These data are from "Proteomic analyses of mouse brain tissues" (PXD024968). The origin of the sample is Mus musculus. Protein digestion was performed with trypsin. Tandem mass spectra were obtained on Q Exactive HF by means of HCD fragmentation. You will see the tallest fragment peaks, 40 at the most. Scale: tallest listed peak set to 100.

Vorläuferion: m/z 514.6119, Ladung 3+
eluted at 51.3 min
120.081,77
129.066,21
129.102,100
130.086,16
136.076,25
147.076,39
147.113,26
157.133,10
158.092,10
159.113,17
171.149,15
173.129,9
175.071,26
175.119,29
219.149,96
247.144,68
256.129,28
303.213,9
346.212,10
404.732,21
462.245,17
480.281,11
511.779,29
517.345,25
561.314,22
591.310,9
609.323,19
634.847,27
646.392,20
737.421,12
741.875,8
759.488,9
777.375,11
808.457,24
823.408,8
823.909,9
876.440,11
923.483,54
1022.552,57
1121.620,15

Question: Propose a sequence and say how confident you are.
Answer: SSVFVVDAKESFVK
P(correct): 99%

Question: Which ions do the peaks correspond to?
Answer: immonium F 120.081, y1-H2O 129.102, y1-NH3 130.086, a2 147.076, y1 147.113, b2 175.071, int(VF-CO) 219.149, int(VF) 247.144, b3-H2O 256.129, int(VFV) 346.212, y7++ 404.732, y8++ 462.245, y4 480.281, y9++ 511.779, y10++ 561.314, y5-H2O 591.310, y5 609.323, y11++ 634.847, y6 737.421, y7 808.457, y8 923.483, y9 1022.552, y10 1121.620

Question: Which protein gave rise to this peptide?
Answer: Myosin-1 (Myh1, Q5SX40), residues 36 to 49.

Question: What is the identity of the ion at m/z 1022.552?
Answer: m/z 1022.552 is identified as y9, representing the last 9 residues (VDAKESFVK), charge 1+.

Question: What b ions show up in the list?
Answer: b2.

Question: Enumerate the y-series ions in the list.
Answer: y1, y4, y5, y6, y7, y8, y9, y10 and y11.